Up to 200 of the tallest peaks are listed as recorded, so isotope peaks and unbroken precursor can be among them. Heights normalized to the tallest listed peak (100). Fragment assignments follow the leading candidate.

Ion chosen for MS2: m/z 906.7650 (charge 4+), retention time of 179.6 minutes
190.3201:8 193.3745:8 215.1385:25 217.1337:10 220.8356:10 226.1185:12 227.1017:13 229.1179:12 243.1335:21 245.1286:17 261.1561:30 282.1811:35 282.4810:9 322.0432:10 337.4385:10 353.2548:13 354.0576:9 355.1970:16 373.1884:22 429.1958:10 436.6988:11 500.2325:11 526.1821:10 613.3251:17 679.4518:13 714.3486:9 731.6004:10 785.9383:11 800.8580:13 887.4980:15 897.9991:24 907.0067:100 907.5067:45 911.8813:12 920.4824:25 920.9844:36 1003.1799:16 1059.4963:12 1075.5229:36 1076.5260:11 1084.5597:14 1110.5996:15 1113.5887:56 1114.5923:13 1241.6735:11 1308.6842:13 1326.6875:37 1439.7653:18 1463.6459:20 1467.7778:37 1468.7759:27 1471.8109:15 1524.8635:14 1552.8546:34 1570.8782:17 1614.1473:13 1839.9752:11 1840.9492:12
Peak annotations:
b2 229.1179
internal PAL 282.1811
internal PEK 355.1970
internal PFQ 373.1884
internal DELA 429.1958
b6 613.3251
y8 887.4980
y16(2+) 920.4824
y16(2+) 13C 920.9844
y20(2+) 1110.5996
y10 1113.5887
y10 13C 1114.5923
y11 1241.6735
y13 1467.7778
y13 13C 1468.7759
y16 1839.9752
Match: IDELAALLQKPLVPALVPFQPEKPEPVISNTTR (confidence 90%)
Modifications: none; Elemental formula: C167H275N41O48; Calculated mass: 3623.0338 Da; Precursor mass error: -0.8 ppm; Taxon: Chlorobaculum tepidum; Measured neutral mass: 3623.031 Da; Stretches of unproven order: I1-D2, E3-A6, L7-V13, P14-V17, P18-Q20, P21-E22, P24-E25, P26-R33

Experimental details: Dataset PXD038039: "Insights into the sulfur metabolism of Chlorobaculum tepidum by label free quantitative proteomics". The sample was taken from Chlorobaculum tepidum TLS. Recorded for this sample: material: whole cell lysate; time: 40 hours post incubation. The proteins were cleaved with trypsin. The method of fragmentation was HCD.